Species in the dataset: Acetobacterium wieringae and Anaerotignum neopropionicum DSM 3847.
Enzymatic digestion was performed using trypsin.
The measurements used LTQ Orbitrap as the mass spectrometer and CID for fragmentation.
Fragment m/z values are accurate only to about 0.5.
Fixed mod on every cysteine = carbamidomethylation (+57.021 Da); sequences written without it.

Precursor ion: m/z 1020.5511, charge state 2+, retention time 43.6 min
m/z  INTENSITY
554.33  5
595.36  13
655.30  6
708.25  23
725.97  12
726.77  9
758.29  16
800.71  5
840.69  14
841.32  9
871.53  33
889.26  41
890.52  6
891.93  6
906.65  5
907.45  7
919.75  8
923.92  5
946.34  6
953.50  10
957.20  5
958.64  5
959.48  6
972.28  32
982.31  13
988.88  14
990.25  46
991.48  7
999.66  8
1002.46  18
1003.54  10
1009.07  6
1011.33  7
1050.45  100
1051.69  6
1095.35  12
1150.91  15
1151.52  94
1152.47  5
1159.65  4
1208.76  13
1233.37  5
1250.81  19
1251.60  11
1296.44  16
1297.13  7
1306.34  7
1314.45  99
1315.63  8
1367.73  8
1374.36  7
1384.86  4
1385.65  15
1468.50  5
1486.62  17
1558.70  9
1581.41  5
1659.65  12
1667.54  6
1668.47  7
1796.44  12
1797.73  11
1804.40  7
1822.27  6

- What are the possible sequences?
  LVEVLTAYTPSEALATYAK
Probability: 99%

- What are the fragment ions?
  554.33 is b5; 655.30 is b6; 708.25 is b7-H2O; 725.97 is b7; 871.53 is b8-H2O; 889.26 is b8; 953.50 is y9; 972.28 is b9-H2O; 990.25 is b9; 1011.33 is prec-H2O++; 1050.45 is y10; 1151.52 is y11; 1152.47 is y11 isotope; 1296.44 is y12-H2O; 1314.45 is y12; 1315.63 is y12 isotope; 1374.36 is b13; 1385.65 is y13; 1468.50 is y14-H2O; 1486.62 is y14; 1558.70 is b15; 1659.65 is b16

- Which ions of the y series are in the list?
  y9, y10, y11, y12, y13 and y14.

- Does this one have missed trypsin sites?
  None were missed.

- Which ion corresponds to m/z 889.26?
  m/z 889.26 corresponds to b8, i.e. the first 8 residues (LVEVLTAY), charge 1+.

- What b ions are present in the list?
  b5, b6, b7, b8, b9, b13, b15 and b16.